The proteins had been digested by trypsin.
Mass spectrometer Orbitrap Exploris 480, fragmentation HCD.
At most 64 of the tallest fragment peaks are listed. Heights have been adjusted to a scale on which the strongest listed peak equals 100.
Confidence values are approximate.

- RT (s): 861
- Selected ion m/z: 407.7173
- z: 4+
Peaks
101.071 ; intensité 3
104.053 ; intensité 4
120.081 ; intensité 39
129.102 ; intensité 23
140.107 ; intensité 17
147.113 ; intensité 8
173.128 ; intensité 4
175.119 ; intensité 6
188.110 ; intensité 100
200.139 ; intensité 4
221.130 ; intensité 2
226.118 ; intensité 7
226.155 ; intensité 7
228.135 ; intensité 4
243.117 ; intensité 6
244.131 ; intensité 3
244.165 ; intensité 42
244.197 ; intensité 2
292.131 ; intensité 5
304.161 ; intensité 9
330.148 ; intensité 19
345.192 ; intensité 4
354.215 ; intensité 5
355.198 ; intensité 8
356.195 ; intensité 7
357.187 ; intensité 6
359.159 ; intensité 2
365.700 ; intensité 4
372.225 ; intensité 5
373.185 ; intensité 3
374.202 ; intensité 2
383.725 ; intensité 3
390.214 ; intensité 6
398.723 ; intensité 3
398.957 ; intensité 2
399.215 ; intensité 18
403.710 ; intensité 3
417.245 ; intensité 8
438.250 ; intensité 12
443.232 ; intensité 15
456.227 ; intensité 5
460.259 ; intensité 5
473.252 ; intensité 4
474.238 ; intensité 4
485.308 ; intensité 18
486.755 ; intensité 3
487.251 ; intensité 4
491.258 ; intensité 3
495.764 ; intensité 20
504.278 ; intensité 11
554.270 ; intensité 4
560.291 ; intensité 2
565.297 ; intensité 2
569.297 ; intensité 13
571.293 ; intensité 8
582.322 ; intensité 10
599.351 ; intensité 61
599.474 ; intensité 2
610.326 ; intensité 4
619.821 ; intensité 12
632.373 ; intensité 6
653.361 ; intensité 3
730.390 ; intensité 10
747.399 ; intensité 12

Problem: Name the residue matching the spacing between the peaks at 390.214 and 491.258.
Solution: The step is 101.044; threonine (T) has residue mass 101.048 and matches it.

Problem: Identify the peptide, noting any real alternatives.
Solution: KGGFTFDKDKSIER (99%)

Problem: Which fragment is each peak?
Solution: 120.081 [Imm-F] | 495.764 [y8++] | 569.297 [y9++] | 619.821 [y10++] | 747.399 [y6] | 438.250 [y7++] | 504.278 [y4] | 304.161 [y2] | 417.245 [y3] | 226.118 [b3-NH3] | 632.373 [y5] | 175.119 [y1] | 390.214 [b4] | 372.225 [int KDK] | 487.251 [y4-NH3] | 473.252 [b5-H2O] | 474.238 [b5-NH3] | 491.258 [b5] | 244.131 [y4-NH3++] | 373.185 [b4-NH3] | 486.755 [y8-H2O++] | 374.202 [y6++] | 560.291 [y9-H2O++]

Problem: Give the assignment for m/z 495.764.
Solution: The signal at m/z 495.764 corresponds to y8++, namely the last 8 residues (DKDKSIER), charge 2+.

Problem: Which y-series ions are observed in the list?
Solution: y1, y2, y3, y4, y5, y6, y7, y8, y9 and y10.